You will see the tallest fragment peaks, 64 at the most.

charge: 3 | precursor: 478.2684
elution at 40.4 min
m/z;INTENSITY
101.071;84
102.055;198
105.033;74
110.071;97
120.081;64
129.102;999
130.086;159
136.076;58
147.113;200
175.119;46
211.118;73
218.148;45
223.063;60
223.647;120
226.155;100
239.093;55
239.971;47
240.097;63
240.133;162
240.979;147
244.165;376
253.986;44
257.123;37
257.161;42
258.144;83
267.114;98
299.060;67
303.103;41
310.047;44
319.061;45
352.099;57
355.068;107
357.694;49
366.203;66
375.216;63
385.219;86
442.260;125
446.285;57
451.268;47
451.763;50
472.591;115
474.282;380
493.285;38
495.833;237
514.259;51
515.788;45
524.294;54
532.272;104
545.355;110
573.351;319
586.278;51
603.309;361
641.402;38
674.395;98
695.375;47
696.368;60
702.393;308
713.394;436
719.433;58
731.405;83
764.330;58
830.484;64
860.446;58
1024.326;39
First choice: ARFVVEKAEQQK
Confidence in the match: 0.99
Mods: none; Monoisotopic mass: 1431.7834 Da; Explained intensity: 66%; Bonds covered: 8 of 11; Precursor neutral mass: 1431.783 Da; Residues whose order the peaks leave open: A1-F3
Ions assigned: [(129.102, "y1-H2O"), (713.394, "y6-H2O"), (474.282, "b4"), (603.309, "y5"), (573.351, "b5"), (702.393, "b6"), (147.113, "y1"), (102.055, "immonium E"), (130.086, "y1-NH3"), (442.260, "b8-H2O++"), (472.591, "parent-NH3+++"), (545.355, "a5"), (532.272, "y4"), (674.395, "a6"), (385.219, "y3-H2O"), (101.071, "immonium Q"), (258.144, "y2-NH3"), (731.405, "y6"), (211.118, "b2-NH3"), (366.203, "y6++"), (120.081, "immonium F"), (830.484, "b7"), (375.216, "b3"), (860.446, "y7"), (446.285, "a4"), (514.259, "y4-H2O"), (586.278, "y5-NH3"), (357.694, "y6-NH3++"), (451.268, "b8++"), (515.788, "b9++"), (257.161, "y2-H2O"), (257.123, "int QQ")]

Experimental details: Species listed for the study: Homo sapiens and Mus musculus. Digestion enzyme: trypsin. What were the spectra measured on? Q Exactive.